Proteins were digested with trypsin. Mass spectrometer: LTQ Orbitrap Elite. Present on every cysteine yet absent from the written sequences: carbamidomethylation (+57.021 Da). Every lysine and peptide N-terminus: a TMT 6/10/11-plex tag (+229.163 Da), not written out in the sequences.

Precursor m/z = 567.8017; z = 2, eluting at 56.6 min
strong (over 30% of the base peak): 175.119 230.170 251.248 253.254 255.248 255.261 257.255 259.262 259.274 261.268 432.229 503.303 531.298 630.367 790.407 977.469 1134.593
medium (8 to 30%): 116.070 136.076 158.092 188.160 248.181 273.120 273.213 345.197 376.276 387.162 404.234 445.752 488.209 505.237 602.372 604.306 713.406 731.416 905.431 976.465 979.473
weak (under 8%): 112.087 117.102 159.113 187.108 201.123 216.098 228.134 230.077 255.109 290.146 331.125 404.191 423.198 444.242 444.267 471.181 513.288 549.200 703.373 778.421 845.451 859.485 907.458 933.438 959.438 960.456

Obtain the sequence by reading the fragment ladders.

Precursor record: m/z 567.8017 | charge 2+ | neutral mass 1133.589 Da.

y series, read from the C-terminus, beginning at water plus a proton (19.018):
y1 175.119: +156.101 = R
y2 290.146: +115.027 = D
y3 404.191: +114.045 = N
y4 505.237: +101.046 = T
y5 604.306: +99.069 = V
y6 703.373: +99.067 = V
y7 790.407: +87.034 = S
Subtract the last y ion from the whole peptide (MH+): 344.19 = D with the terminal +229.16

b-ion series, N-terminus onward, starting at 1.007 (a proton):
b1 345.197: +344.190 = D with the terminal +229.16
b2 432.229: +87.032 = S
b3 531.298: +99.069 = V
b4 630.367: +99.069 = V
b5 731.416: +101.049 = T
b6 845.451: +114.035 = N
From the last b ion up to MH+ less water: 271.13 = possibly D + R

Result: DSVVTNDR, 1133.588 Da (calculated).

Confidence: near certain
What each peak is: {"y1": 175.119, "y2": 290.146, "y3": 404.191, "y4": 505.237, "y5": 604.306, "y6": 703.373, "y7": 790.407, "b1": 345.197, "b2": 432.229, "b3": 531.298, "b4": 630.367, "b5": 731.416, "b6": 845.451, "y1-NH3": 158.092, "y2-NH3": 273.120, "y3-NH3": 387.162, "y4-NH3": 488.209, "b3-H2O": 513.288, "b5-H2O": 713.406, "a2": 404.234, "a3": 503.303, "a4": 602.372, "precursor": 1134.593, "internal TND": 331.125, "imm(R-NH3)": 112.087, "cleaved tag": 230.170}